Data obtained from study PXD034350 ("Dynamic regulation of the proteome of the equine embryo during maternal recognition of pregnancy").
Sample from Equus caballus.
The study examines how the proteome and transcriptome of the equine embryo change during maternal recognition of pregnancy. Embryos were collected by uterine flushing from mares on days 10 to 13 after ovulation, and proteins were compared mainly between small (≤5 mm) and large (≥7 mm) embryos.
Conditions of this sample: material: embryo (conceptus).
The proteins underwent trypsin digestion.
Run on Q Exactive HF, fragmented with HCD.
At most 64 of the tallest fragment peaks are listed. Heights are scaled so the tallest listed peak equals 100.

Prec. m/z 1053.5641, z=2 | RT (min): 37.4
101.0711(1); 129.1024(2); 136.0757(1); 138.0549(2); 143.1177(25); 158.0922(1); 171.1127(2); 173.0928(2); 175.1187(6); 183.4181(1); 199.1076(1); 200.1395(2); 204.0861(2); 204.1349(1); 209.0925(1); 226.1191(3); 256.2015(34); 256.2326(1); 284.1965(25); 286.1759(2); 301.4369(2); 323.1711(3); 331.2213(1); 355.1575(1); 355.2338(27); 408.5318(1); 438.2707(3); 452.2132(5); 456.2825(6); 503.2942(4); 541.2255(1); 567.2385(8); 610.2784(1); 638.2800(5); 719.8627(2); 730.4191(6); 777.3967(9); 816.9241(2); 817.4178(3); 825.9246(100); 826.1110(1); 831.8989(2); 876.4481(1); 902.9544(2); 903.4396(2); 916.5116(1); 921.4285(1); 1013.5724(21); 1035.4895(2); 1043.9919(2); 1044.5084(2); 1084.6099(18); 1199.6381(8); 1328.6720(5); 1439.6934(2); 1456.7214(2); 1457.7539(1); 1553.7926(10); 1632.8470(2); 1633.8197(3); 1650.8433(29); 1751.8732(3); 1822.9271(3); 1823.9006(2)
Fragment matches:
  175.12 y1
  503.29 y4
  730.42 y6
  916.51 y8
  1013.57 y9
  1084.61 y10
  1199.64 y11
  1328.67 y12
  1553.79 y14
  777.40 y14++
  1650.84 y15
  825.92 y15++
  876.45 y16++
  1822.93 y17
  171.11 b1
  284.20 b2
  355.23 b3
  456.28 b4
  158.09 y1-NH3
  719.86 y13-H2O++
  1633.82 y15-NH3
  816.92 y15-H2O++
  817.42 y15-NH3++
  902.95 y17-H2O++
  438.27 b4-H2O
  143.12 a1
  256.20 a2
  173.09 internal AT
  199.11 internal TP
  226.12 internal PQ
  286.18 internal LAT
  323.17 internal PPQ
  452.21 internal PPQE
  541.23 internal PQEDA
  567.24 internal PPQED
  638.28 internal PPQEDA
  101.07 Imm-Q
Sequence: (cam)-ILATPPQEDAPSVNITNIR (confidence 0.85)
PTMs: carbamidomethylation on the N-terminus
Precursor error: +0.9 ppm
Share of listed intensity explained: 89%
Bonds covered: 13 of 18
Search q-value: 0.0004
Protein: Transketolase (TKT, A0A9L0SW60)
Neutral mass: 2105.114 Da
Residues the ladder does not order: P6-Q7, S12-V13, N14-I15, T16-I18